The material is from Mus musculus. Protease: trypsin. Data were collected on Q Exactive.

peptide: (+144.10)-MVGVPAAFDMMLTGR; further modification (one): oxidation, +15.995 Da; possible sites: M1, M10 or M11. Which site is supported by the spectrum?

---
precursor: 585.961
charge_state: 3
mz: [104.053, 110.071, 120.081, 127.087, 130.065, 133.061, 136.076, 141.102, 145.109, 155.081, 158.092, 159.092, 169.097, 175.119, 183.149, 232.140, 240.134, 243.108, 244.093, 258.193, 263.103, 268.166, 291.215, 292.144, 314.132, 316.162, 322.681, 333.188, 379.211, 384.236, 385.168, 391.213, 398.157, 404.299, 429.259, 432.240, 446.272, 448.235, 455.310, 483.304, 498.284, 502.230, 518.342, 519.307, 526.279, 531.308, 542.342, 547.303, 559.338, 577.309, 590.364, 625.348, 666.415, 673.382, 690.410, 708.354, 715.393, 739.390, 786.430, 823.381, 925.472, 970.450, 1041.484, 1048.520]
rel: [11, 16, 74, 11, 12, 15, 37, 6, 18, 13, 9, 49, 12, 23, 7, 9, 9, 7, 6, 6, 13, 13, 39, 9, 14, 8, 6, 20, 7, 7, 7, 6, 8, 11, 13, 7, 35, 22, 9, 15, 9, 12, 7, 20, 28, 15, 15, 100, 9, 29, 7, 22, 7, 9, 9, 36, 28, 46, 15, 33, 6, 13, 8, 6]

Modification site M1, peptide (+144.10)-M(+15.99)VGVPAAFDMMLTGR. The site that agrees with b4 at 547.303, y6 at 708.354 and y7 at 823.381 is M1 and not M10. What is seen for b4 at 547.303, y6 at 708.354 and y7 at 823.381 fits M1 and does not fit M11.

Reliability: high, 99%
Peak annotations:
| m/z | ion |
|---|---|
| 104.053 | M immonium |
| 120.081 | F immonium |
| 141.102 | internal PA-CO |
| 145.109 | cleaved tag |
| 158.092 | y1-NH3 |
| 169.097 | internal PA |
| 175.119 | y1 |
| 232.140 | y2 |
| 240.134 | internal PAA |
| 263.103 | internal FD |
| 268.166 | internal VPA |
| 292.144 | b1 |
| 316.162 | y3-NH3 |
| 333.188 | y3 |
| 384.236 | b3-CH4SO |
| 391.213 | b2 |
| 446.272 | y4 |
| 448.235 | b3 |
| 483.304 | b4-CH4SO |
| 502.230 | internal PAAFD |
| 519.307 | a4 |
| 547.303 | b4 |
| 577.309 | y5 |
| 708.354 | y6 |
| 715.393 | b6 |
| 786.430 | b7 |
| 823.381 | y7 |
| 970.450 | y8 |
| 1041.484 | y9 |
| 1048.520 | b9 |